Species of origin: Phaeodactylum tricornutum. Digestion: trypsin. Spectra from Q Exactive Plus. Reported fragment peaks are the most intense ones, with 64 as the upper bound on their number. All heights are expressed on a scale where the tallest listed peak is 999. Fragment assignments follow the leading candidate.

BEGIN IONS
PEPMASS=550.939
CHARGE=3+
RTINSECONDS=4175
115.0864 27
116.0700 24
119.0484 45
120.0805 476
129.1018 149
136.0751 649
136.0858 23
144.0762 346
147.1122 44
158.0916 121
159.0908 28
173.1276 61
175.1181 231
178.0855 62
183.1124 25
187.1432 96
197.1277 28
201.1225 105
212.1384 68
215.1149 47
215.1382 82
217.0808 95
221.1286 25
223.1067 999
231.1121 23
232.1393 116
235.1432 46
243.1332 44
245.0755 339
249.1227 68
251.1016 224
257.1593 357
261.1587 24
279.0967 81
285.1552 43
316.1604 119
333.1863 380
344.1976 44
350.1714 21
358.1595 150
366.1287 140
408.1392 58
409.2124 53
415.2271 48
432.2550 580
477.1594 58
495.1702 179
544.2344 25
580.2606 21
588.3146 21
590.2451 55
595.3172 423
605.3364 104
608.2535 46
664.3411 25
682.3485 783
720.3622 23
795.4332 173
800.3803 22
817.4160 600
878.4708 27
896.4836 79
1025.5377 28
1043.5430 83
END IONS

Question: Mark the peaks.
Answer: 120.08 -> immonium F; 136.08 -> immonium Y; 158.09 -> y1-NH3+; 173.13 -> int LS-CO; 175.12 -> y1+; 183.11 -> int LS-H2O; 187.14 -> int TL-CO; 197.13 -> int TL-H2O; 201.12 -> int LS; 215.11 -> y2-NH3+; 215.14 -> int TL; 217.08 -> int DE-CO; 221.13 -> int FT-CO; 223.11 -> a2+; 231.11 -> int FT-H2O; 232.14 -> y2+; 243.13 -> int EI; 245.08 -> int DE; 249.12 -> int FT; 251.10 -> b2+; 261.16 -> int IF; 279.10 -> int YD; 316.16 -> y3-NH3+; 333.19 -> y3+; 350.17 -> int SYV; 358.16 -> int DEI; 366.13 -> b3+; 408.14 -> int YDE; 415.23 -> y4-NH3+; 432.26 -> y4+; 477.16 -> b4-H2O+; 495.17 -> b4+; 580.26 -> a5+; 590.25 -> b5-H2O+; 595.32 -> y5+; 608.25 -> b5+; 664.34 -> y6-H2O+; 682.35 -> y6+; 795.43 -> y7+; 878.47 -> y8-H2O+; 896.48 -> y8+; 1025.54 -> y9-H2O+; 1043.54 -> y9+

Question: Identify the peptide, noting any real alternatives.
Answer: SYDEIFTLSYVTGR (confidence 0.99)